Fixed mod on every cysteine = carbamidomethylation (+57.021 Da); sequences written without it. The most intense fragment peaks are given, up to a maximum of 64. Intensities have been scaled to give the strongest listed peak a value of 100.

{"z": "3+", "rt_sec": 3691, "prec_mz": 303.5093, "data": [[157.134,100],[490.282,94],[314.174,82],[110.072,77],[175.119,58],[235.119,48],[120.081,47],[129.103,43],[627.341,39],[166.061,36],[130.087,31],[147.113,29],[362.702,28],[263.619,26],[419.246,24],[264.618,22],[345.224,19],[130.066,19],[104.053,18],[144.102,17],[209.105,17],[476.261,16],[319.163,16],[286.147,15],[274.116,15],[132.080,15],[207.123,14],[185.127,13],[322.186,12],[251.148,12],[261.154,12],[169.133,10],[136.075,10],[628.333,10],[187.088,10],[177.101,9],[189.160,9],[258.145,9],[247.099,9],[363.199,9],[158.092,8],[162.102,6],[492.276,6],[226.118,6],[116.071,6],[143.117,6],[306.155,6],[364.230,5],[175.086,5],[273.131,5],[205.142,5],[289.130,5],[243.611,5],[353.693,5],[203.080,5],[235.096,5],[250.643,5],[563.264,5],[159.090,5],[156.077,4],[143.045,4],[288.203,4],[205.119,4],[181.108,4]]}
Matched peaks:
104.053	Imm-M
110.072	Imm-H
157.134	a2
158.092	y1-NH3
175.119	y1
181.108	int. HA-CO
185.127	b2
207.123	int. PH-CO
209.105	int. HA
235.119	int. PH
289.130	y2-NH3
306.155	y2
314.174	y5(2+)
322.186	int. HAI
362.702	y6(2+)
419.246	b4
490.282	b5
627.341	y5
Likeliest peptide: ALPHAIMR
Confidence in the match: confident, 99%
Molecular formula: C40H69N13O9S; Calculated mass: 907.5062 Da; Error: -0.1 ppm; Bond coverage: 6 of 7; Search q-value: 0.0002; Order not fixed by the main ion series: A1-L2

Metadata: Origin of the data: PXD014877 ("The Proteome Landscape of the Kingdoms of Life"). Conditions of this sample: organism: Gallus gallus; fraction: high-pH fraction 7. Proteins were subjected to digestion with trypsin. Instrument: Q Exactive (fragmentation by HCD).